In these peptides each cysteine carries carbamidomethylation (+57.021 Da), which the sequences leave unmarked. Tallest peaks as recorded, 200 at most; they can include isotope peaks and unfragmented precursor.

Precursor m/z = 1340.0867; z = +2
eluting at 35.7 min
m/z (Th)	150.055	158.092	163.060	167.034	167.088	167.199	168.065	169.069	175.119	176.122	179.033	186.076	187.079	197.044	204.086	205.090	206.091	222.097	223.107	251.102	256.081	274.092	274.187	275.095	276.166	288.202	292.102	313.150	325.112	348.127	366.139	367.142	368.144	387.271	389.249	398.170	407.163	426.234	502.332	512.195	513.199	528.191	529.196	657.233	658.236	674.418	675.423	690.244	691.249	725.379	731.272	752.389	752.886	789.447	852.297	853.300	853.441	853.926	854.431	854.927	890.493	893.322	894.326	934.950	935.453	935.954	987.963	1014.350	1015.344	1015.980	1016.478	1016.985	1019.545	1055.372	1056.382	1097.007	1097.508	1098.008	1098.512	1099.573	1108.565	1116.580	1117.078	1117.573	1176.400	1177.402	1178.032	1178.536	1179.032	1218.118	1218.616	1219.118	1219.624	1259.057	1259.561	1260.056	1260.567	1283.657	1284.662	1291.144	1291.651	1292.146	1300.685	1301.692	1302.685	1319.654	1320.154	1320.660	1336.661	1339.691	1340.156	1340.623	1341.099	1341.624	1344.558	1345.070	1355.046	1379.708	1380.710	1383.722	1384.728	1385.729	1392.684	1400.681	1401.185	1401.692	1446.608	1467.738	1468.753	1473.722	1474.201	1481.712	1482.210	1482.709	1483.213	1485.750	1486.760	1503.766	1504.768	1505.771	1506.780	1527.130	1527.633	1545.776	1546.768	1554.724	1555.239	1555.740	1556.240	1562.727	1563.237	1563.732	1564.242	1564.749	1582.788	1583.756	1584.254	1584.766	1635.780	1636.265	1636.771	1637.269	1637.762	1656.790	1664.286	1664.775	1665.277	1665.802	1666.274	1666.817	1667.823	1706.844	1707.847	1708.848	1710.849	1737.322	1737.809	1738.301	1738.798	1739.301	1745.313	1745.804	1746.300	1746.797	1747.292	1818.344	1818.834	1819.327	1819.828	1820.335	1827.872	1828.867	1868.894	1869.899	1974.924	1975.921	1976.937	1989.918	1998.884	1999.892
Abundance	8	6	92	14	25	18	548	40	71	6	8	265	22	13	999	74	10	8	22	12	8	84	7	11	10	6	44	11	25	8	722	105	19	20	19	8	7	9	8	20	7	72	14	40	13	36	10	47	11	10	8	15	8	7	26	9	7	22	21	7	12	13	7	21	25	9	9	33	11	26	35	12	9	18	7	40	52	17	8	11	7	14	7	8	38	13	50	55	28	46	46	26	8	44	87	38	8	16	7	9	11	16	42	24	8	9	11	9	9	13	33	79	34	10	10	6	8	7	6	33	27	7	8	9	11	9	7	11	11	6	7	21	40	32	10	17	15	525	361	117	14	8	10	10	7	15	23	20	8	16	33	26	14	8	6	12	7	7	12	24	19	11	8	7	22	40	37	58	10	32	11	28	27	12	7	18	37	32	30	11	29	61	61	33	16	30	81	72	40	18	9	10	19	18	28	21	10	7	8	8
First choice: SYFSSLNLTIR carrying about 1378 Da of N-glycan of unsettled composition, 0.90
Fragment assignments:
ion	m/z
HexNAc-2H2O oxonium	168.065
HexNAc-2H2O oxonium isotope	169.069
y1	175.119
y1 isotope	176.122
HexNAc-H2O oxonium	186.076
HexNAc-H2O oxonium isotope	187.079
HexNAc oxonium	204.086
HexNAc oxonium isotope	205.090
HexNAc oxonium 2nd isotope	206.091
a2	223.107
b2	251.102
HexHexNAc oxonium	366.139
HexHexNAc oxonium isotope	367.142
HexHexNAc oxonium 2nd isotope	368.144
y3	389.249
YFS internal	398.170
Hex2HexNAc oxonium	528.191
Hex2HexNAc oxonium isotope	529.196
Y1++	752.389
Y1++ isotope	752.886
Y2++	853.926
Y2++ isotope	854.431
Y2++ 2nd isotope	854.927
Y3++	934.950
Y3++ isotope	935.453
Y3++ 2nd isotope	935.954
Y4++	1015.980
Y4++ isotope	1016.478
Y4++ 2nd isotope	1016.985
Y5++	1097.007
Y5++ isotope	1097.508
Y5++ 2nd isotope	1098.008
Y5++ 3rd isotope	1098.512
Y0	1300.685
Y0 isotope	1301.692
Y0 2nd isotope	1302.685
Y1	1503.766
Y1 isotope	1504.768
Y1 2nd isotope	1505.771
Y1 3rd isotope	1506.780
Y2	1706.844
Y2 isotope	1707.847
Y2 2nd isotope	1708.848
Y3	1868.894
Y3 isotope	1869.899

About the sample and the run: Enzyme: trypsin. Ions fragmented via HCD.